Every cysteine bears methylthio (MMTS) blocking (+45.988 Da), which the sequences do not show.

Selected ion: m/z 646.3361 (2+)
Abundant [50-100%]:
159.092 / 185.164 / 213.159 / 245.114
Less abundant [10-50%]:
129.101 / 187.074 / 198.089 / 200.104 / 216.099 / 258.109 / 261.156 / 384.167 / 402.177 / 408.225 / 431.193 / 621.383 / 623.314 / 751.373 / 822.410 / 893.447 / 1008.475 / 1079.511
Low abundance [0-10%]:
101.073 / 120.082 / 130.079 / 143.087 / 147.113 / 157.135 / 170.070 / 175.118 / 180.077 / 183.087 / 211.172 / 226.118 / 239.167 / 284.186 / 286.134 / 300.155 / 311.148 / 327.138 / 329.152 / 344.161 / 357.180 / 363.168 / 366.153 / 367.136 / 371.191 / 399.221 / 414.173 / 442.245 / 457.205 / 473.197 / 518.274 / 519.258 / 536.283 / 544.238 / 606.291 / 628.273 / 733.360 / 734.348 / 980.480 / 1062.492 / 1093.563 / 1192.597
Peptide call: VLADAAQSQFNK
Conf.: 99%
Modified residues: none
Chemical formula: C56H90N16O19
Theoretical neutral mass: 1290.6568 Da
Bonds covered: 11 of 11
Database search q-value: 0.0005
Observed mass: 1290.658 Da
Residues the ladder does not order: none
Interpreted peaks: 120.082 imm F; 129.101 y(1)-H2O; 147.113 y(1); 185.164 a(2); 198.089 internal-QS-H2O; 200.104 internal-AQ; 213.159 b(2); 216.099 internal-QS; 258.109 internal-ADA; 261.156 y(2); 300.155 internal-LAD; 363.168 internal-SQF; 371.191 internal-LADA; 399.221 b(4); 408.225 y(3); 518.274 y(4)-H2O; 519.258 y(4)-NH3; 536.283 y(4); 606.291 y(5)-NH3; 623.314 y(5); 733.360 y(6)-H2O; 734.348 y(6)-NH3; 751.373 y(6); 822.410 y(7); 893.447 y(8); 1008.475 y(9); 1062.492 y(10)-NH3; 1079.511 y(10); 1192.597 y(11)

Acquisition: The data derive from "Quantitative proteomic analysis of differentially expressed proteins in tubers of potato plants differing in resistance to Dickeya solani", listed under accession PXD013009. Sample species: Solanum tuberosum. Sample details: material: tuber tissue. Proteins were proteolysed with trypsin. What were the spectra measured on? Q Exactive.